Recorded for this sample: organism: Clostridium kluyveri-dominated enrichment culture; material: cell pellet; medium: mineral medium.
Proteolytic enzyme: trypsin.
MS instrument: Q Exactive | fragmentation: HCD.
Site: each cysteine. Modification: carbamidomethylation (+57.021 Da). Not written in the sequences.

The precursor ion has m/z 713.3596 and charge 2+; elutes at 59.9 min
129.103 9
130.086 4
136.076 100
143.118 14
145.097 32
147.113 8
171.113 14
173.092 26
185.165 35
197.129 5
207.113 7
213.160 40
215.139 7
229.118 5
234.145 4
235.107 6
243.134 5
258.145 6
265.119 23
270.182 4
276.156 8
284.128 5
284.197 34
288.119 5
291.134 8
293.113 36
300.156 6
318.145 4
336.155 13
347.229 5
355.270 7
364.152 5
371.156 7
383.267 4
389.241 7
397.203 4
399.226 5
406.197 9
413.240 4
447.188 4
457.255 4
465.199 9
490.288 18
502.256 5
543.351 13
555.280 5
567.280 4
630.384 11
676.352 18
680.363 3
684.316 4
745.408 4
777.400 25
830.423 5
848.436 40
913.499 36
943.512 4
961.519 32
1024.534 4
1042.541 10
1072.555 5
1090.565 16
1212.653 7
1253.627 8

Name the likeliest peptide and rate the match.
* TAYELATGETLQ(deam)K: 99%

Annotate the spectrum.
y1 = 147.113, y2 = 276.156, y3 = 389.241, y4 = 490.288, y6 = 676.352, y7 = 777.400, y8 = 848.436, y9 = 961.519, y10 = 1090.565, y11 = 1253.627, b2 = 173.092, b3 = 336.155, b4 = 465.199, y1-H2O = 129.103, y1-NH3 = 130.086, y2-H2O = 258.145, y8-H2O = 830.423, y9-H2O = 943.512, y10-H2O = 1072.555, b3-H2O = 318.145, b4-H2O = 447.188, a2 = 145.097, internal TL-H2O = 197.129, internal AY-CO = 207.113, internal TL = 215.139, internal AY = 235.107, internal EL = 243.134, internal YE-CO = 265.119, internal TGE = 288.119, internal YE = 293.113, internal AYE = 364.152, internal YEL = 406.197, Imm-Y = 136.076

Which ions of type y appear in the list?
y1, y2, y3, y4, y6, y7, y8, y9, y10 and y11.

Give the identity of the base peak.
That peak, m/z 136.076, is Imm-Y: the immonium ion of tyrosine.